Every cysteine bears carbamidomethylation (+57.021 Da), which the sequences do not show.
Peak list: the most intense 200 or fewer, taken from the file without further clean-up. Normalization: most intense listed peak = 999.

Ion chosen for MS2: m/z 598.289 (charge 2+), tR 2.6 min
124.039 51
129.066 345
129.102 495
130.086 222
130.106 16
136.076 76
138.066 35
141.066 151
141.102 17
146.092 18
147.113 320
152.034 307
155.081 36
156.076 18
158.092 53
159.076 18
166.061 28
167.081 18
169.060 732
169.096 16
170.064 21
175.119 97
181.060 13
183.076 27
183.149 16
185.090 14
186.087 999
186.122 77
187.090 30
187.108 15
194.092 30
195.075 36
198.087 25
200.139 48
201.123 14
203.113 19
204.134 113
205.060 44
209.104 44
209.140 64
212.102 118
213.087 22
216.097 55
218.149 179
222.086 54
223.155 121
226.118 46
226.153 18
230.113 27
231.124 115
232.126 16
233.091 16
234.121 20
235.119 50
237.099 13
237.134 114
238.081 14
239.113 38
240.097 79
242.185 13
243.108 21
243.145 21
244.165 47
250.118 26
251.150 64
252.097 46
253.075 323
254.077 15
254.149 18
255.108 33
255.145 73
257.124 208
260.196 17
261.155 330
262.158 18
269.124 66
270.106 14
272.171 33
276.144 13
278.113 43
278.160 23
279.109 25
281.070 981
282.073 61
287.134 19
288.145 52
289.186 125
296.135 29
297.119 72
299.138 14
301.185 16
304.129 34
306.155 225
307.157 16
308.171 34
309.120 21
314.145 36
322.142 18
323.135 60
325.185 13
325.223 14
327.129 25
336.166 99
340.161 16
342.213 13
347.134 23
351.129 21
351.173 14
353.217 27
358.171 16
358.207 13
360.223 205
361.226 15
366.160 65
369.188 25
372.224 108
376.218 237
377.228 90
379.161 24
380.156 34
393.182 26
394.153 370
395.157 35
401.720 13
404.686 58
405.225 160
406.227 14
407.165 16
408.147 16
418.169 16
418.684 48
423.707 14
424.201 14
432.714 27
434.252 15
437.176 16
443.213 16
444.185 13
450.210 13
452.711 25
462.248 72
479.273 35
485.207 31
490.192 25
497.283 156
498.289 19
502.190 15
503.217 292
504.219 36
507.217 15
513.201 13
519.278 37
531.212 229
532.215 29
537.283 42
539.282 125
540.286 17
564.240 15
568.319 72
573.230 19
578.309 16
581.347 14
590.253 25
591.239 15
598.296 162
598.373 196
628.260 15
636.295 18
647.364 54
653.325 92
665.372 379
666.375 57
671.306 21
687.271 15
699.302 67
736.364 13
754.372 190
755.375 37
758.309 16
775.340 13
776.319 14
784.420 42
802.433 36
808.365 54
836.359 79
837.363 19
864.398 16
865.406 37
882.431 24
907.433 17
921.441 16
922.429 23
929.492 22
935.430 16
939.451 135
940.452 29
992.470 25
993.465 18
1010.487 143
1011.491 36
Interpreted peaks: 129.102 -> y1-H2O; 130.086 -> y1-NH3; 130.106 -> y1-H2O iso1; 136.076 -> Imm-Y; 147.113 -> y1; 158.092 -> a2; 169.060 -> b2-NH3; 170.064 -> b2-NH3 iso1; 186.087 -> b2; 187.090 -> b2 iso1; 200.139 -> y2-H2O; 201.123 -> y2-NH3; 212.102 -> int SAA-H2O; 218.149 -> y2; 230.113 -> int SAA; 239.113 -> b3-H2O; 240.097 -> b3-NH3; 257.124 -> b3; 269.124 -> int GQT-H2O; 287.134 -> int GQT; 289.186 -> y3; 296.135 -> b4-H2O; 297.119 -> b4-NH3; 314.145 -> b4; 358.171 -> int AGQT; 358.207 -> y4-H2O; 376.218 -> y4; 379.161 -> int TNY; 432.714 -> y8-H2O^2; 507.217 -> int QTNY; 539.282 -> y5; 540.286 -> y5 iso1; 636.295 -> y6-NH3; 653.325 -> y6; 736.364 -> y7-H2O; 754.372 -> y7; 755.375 -> y7 iso1; 865.406 -> y8-NH3; 882.431 -> y8; 921.441 -> y9-H2O; 922.429 -> y9-NH3; 939.451 -> y9; 940.452 -> y9 iso1; 992.470 -> y10-H2O; 993.465 -> y10-H2O iso1; 1010.487 -> y10; 1011.491 -> y10 iso1
Candidate: GQAGQTNYSAAK [0.99]
Mods: none | Theoretical neutral mass: 1194.5629 Da | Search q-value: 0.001 | Neutral mass: 1194.563 Da

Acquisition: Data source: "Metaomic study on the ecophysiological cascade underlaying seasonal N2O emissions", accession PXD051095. The sample: organism: wastewater treatment plant microbial community; extract: total protein, tryptic peptides. The protein sample was treated with trypsin for digestion. Instrument used: Q Exactive Plus. Fragmentation used: HCD.